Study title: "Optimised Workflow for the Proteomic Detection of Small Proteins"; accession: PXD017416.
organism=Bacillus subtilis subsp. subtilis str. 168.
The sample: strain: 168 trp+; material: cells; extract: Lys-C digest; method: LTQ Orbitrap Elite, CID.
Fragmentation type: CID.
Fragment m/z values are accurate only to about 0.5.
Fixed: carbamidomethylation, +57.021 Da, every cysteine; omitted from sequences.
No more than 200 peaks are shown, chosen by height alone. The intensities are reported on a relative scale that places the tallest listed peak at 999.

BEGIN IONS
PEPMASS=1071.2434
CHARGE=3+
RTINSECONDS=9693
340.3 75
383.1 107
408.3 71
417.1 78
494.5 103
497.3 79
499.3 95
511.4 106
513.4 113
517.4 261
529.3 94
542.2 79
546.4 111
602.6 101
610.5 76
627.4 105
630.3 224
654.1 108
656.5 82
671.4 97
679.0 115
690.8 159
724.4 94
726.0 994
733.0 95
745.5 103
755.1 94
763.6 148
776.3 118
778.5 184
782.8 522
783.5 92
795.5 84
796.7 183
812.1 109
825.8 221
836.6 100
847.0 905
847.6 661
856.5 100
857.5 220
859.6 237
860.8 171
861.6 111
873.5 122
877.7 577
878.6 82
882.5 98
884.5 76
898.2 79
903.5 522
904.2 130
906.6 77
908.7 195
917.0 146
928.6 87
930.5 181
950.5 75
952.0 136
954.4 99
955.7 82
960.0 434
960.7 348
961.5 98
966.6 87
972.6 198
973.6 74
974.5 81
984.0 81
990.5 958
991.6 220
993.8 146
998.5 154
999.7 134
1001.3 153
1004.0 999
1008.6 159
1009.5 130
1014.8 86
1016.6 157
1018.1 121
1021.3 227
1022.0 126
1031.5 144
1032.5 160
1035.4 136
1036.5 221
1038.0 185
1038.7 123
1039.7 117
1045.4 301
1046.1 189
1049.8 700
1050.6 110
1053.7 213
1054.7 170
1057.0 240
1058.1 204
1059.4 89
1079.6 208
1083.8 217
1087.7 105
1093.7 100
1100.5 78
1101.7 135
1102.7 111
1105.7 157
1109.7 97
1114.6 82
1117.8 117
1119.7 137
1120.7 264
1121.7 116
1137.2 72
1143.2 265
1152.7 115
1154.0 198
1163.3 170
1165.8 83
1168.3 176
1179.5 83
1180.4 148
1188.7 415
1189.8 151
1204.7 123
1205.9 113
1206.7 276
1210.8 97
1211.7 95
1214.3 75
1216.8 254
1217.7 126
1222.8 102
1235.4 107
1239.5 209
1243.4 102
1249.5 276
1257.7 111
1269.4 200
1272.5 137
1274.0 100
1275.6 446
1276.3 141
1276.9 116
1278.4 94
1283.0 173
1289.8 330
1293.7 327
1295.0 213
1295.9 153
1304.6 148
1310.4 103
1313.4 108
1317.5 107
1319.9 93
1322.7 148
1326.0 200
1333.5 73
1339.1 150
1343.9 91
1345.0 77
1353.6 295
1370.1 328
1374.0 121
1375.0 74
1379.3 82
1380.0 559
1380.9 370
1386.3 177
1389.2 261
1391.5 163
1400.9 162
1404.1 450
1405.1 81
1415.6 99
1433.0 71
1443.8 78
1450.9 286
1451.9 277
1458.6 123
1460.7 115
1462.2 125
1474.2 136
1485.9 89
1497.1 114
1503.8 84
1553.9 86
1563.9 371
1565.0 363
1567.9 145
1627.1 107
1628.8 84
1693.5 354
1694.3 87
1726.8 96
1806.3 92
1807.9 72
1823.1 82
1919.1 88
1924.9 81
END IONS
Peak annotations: y7 (763.6), y8 (877.7), y9 (990.5), y10 (1119.7), y11 (1206.7), y12 (1293.7), y21++ (1188.7), y25++ (1415.6), b4 (497.3), b5 (610.5), b7 (836.6), b8 (950.5), b9 (1087.7), b10 (1216.8), b11 (1380.0), b12 (1450.9), b12++ (726.0), b13 (1563.9), b13++ (782.8), b14++ (847.0), b15++ (903.5), b16 (1919.1), b16++ (960.0), b17++ (1004.0), b20++ (1168.3), b22++ (1283.0), b24++ (1404.1), b12-H2O (1433.0), y8 isotope (878.6), y9 isotope (991.6), b10 isotope (1217.7), b11 isotope (1380.9), b12 isotope (1451.9), b13 isotope (1565.0)
Possible sequences: {"[Carbamyl]-LLLNILINHEYAIELLSSEINDIETGTK": "45%"}
Neutral mass: 3210.708 Da